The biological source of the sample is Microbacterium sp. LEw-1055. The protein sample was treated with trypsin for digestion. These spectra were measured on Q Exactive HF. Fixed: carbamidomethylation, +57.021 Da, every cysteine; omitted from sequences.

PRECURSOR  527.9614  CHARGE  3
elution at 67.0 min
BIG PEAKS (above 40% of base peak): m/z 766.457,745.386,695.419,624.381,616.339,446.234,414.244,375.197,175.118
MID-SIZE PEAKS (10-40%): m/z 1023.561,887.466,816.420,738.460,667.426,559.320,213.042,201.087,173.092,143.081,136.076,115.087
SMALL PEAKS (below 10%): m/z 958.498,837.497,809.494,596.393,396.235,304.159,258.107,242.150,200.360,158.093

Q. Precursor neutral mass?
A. Taking the proton mass 1.00728 off the m/z and then multiplying by 3 gives 1580.862 Da.

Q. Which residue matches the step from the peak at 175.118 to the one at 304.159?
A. A residue mass of 129.043, that of glutamate (E), matches the observed gap of 129.041.

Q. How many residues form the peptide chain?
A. Residues: 16.

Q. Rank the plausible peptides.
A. RGVTPLAAAEGLAAER
Chance of being right: 0.99
Alternatives: nothing close

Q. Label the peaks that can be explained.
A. y1 175.118; y2 304.159; y3 375.197; y4 446.234; y5 559.320; y6 616.339; y7 745.386; y8 816.420; y9 887.466; y10 958.498; b4 414.244; b6 624.381; b7 695.419; b8 766.457; b9 837.497; b11 1023.561; y1-NH3 158.093; b4-H2O 396.235; a7 667.426; a8 738.460; a9 809.494; int AA-CO 115.087; int AA 143.081; int AE-CO 173.092; int AE 201.087; int GLA 242.150; int AEG 258.107